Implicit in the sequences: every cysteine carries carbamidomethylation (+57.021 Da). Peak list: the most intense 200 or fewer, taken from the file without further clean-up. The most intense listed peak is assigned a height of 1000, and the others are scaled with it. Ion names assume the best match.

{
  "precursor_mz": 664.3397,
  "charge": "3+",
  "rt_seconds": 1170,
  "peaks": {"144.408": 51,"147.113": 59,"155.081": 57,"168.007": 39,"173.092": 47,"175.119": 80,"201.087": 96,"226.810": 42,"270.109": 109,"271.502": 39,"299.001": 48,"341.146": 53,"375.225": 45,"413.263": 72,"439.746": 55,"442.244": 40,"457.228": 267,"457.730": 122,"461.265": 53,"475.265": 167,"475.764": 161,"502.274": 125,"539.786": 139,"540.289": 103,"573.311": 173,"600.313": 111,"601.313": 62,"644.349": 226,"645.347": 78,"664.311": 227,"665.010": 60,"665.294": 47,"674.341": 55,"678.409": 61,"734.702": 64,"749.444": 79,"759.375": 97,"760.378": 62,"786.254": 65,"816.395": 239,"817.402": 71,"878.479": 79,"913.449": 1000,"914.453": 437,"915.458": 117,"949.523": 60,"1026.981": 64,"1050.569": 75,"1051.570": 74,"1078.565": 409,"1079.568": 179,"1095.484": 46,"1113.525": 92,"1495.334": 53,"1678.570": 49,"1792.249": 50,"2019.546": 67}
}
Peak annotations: y(1) = 175.119 | y(4) = 502.274 | y(5) = 573.311 | y(6) = 644.349 | y(7) = 759.375 | y(8) = 816.395 | y(9) = 913.449 | y(9)^2+ = 457.228 | y(11) = 1113.525 | b(3) = 413.263 | b(6) = 678.409 | b(7) = 749.444 | b(7)^2+ = 375.225 | b(8) = 878.479 | b(8)^2+ = 439.746 | b(9) = 949.523 | b(9)^2+ = 475.265 | b(10) = 1078.565 | b(10)^2+ = 539.786 | b(13)^2+ = 674.341 | a(10) = 1050.569 | internal PG = 155.081 | internal AE-CO = 173.092 | internal AE = 201.087 | internal PGD = 270.109 | internal PGDA = 341.146 | y(9)^2+ 13C = 457.730 | b(9)^2+ 13C = 475.764 | b(10)^2+ 13C = 540.289 | y(6) 13C = 645.347 | y(7) 13C = 760.378 | y(8) 13C = 817.402 | y(9) 13C = 914.453 | y(9) 13C2 = 915.458 | a(10) 13C = 1051.570 | b(10) 13C = 1079.568
Rank 1: KRQPPAAEAEPGDAAAQQR
Probability correct: 99%
Competing matches: -
Modifications: none
Theoretical neutral mass: 1989.9980 Da
Share of listed intensity explained: 80%
Cleavages seen: 12 of 18
Protein match: Spectrin beta chain (SPTBN1, A0A671WI59)
Species: Sparus aurata
Precursor neutral mass: 1989.997 Da
Order not shown by the fragments: K1-Q3, P4-A6, A16-Q18

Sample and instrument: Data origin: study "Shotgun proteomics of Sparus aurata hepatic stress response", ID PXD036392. Sample source (organism): Sparus aurata. The sample: material: liver; trial: overcrowding; time: 54 days. Digestion was done with trypsin. Source instrument: Q Exactive.